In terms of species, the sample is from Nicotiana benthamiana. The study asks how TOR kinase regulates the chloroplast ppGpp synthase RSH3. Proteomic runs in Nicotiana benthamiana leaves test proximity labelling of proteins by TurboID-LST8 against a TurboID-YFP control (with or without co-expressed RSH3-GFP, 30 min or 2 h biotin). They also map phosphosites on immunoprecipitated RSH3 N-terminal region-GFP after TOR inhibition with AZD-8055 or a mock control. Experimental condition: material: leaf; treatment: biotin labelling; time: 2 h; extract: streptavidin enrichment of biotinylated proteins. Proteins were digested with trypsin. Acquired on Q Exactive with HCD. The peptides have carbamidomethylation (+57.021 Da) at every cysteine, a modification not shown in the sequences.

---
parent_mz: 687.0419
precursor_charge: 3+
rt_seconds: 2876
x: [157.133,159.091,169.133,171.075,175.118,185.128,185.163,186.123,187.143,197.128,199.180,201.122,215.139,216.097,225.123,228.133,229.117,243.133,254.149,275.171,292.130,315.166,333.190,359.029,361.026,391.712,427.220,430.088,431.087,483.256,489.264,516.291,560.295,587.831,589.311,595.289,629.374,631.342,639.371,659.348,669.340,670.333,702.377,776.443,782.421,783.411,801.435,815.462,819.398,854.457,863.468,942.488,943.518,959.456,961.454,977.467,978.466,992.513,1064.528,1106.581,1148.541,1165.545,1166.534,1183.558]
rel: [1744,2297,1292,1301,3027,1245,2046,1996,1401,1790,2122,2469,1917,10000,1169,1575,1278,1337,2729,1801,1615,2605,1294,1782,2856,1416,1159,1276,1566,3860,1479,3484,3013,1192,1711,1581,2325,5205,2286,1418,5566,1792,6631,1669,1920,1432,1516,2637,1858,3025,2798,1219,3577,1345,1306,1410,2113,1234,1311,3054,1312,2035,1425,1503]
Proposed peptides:
#1 TNVPVTELVYGALAAADVQK (very strong)
Modified residues: none; Chemical formula: C92H151N23O30; Matched intensity: 32%; Cleavages seen: 10 of 19; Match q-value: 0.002
Ion assignments:
216.097 → b2
702.377 → y7
631.342 → y6
943.518 → y10
1106.581 → y11
854.457 → b8
815.462 → y8
315.166 → b3
639.371 → int PVTELV
275.171 → y2
292.130 → int YGA
489.264 → y4
427.220 → int PVTE